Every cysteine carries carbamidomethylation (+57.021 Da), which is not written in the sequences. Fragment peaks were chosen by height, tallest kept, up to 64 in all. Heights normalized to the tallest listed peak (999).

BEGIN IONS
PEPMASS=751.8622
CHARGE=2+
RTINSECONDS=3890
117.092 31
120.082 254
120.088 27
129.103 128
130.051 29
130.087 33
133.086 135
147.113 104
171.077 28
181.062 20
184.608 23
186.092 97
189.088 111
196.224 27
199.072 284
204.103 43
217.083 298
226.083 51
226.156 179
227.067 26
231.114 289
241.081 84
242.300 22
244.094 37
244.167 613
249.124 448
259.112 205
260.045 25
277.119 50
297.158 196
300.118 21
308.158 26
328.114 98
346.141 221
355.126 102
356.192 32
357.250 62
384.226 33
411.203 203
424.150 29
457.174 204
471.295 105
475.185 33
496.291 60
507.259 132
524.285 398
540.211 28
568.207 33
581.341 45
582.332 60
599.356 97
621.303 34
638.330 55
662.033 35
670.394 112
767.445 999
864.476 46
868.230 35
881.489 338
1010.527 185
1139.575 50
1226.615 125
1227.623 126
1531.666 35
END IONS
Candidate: EFSEENPAQNLPK, 99%
PTMs: none
Formula: C65H99N17O24
Monoisotopic mass: 1501.7049 Da
Mass error: +3.3 ppm
Bond coverage: 11 of 12
Source protein: Insulin-like peptide INSL5 (INSL5, Q9Y5Q6)
Residues: 72-84
Protein's organism: Homo sapiens
Interpreted peaks: immonium F at 120.082; y1-H2O at 129.103; y1-NH3 at 130.087; y1 at 147.113; int. SE-CO at 189.088; int. SE-H2O at 199.072; int. SE at 217.083; int. EN-H2O at 226.083; y2-H2O at 226.156; int. EN at 244.094; y2 at 244.167; a2 at 249.124; b2-H2O at 259.112; b2 at 277.119; int. PAQ at 297.158; b3-H2O at 346.141; int. QNL at 356.192; y3 at 357.250; y7++ at 384.226; int. NPAQ at 411.203; y4 at 471.295; b4-H2O at 475.185; int. PAQNL at 524.285; y5-NH3 at 582.332; y5 at 599.356; y6 at 670.394; y7 at 767.445; y8 at 881.489; y9 at 1010.527; y10 at 1139.575; y11 at 1226.615; y11 M+1 at 1227.623

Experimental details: In terms of species, the sample is from Homo sapiens. The peptides result from digestion with trypsin. The peptide ions were fragmented by HCD.